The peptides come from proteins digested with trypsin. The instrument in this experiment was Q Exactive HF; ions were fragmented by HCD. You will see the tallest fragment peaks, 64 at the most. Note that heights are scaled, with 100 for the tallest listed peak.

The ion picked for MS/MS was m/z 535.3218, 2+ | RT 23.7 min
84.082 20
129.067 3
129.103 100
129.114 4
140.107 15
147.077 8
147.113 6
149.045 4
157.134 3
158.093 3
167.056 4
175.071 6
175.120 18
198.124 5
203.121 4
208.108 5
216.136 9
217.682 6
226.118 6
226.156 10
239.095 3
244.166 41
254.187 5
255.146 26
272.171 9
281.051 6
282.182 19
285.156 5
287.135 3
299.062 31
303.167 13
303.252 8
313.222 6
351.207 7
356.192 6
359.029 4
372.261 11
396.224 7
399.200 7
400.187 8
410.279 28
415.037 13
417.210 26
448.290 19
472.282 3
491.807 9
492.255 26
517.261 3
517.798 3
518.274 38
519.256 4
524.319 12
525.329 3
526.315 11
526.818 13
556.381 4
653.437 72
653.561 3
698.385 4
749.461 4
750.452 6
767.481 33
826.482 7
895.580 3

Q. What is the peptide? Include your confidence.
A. SSKNPK[Propionyl]KPK [90%]

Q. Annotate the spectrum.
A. 147.113 = y1 | 244.166 = y2 | 372.261 = y3 | 556.381 = y4 | 653.437 = y5 | 767.481 = y6 | 895.580 = y7 | 448.290 = y7++ | 491.807 = y8++ | 175.071 = b2 | 303.167 = b3 | 417.210 = b4 | 698.385 = b6 | 826.482 = b7 | 129.103 = y1-H2O | 226.156 = y2-H2O | 750.452 = y6-NH3 | 285.156 = b3-H2O | 399.200 = b4-H2O | 400.187 = b4-NH3 | 147.077 = a2 | 526.315 = prec-H2O++ | 396.224 = internal NPK[Propionyl] | 410.279 = internal PK[Propionyl]K | 524.319 = internal KNPK[Propionyl] | 84.082 = imm(K-NH3) | 526.818 = prec-H2O++ M+1